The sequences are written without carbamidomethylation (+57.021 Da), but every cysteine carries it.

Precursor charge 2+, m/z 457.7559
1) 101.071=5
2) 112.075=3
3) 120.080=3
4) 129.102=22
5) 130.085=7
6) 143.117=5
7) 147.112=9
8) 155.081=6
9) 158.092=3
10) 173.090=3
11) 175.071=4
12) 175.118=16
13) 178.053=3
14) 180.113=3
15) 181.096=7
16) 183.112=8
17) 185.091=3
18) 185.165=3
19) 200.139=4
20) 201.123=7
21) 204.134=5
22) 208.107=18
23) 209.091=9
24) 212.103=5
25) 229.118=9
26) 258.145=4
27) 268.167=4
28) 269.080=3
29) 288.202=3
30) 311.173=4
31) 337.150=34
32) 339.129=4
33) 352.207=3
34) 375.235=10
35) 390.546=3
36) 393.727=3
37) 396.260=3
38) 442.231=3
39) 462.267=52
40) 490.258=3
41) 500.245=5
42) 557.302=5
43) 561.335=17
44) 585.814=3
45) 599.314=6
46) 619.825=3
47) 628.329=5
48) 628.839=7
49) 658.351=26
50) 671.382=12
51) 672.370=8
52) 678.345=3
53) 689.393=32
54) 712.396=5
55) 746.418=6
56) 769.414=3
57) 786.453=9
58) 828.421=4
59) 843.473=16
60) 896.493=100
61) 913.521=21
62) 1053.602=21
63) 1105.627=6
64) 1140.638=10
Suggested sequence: QPQVSSLR 99%
Formula: C38H67N13O13 | Calculated mass: 913.4981 Da | Intensity explained: 37% | Cleavages seen: 7 of 7 | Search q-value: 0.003 | Protein match: Nesprin-2 (Syne2, Q6ZWQ0) | Residues: 6702-6709 | Taxon: Mus musculus | Residues whose order the peaks leave open: none
Fragment annotation:
mz,ion
101.071,a1+
158.092,y1-NH3+
175.118,y1+
208.107,b2-H2O+
209.091,b2-NH3+
288.202,y2+
337.150,b3-NH3+
375.235,y3+
393.727,y7++
462.267,y4+
561.335,y5+
671.382,y6-H2O+
672.370,y6-NH3+
689.393,y6+
769.414,y7-NH3+
786.453,y7+

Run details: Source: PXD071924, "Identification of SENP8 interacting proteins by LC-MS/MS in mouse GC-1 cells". The analysed material came from Mus musculus. Sample conditions: strain: GC-1 spermatogonial cell line; material: cell lysate; extract: anti-Flag immunoprecipitation, in-gel digest. The sample was digested using trypsin. MS instrument: Orbitrap Fusion Lumos. These are deconvoluted peaks, so an ion of higher charge, the precursor included, can appear at its 1+ m/z.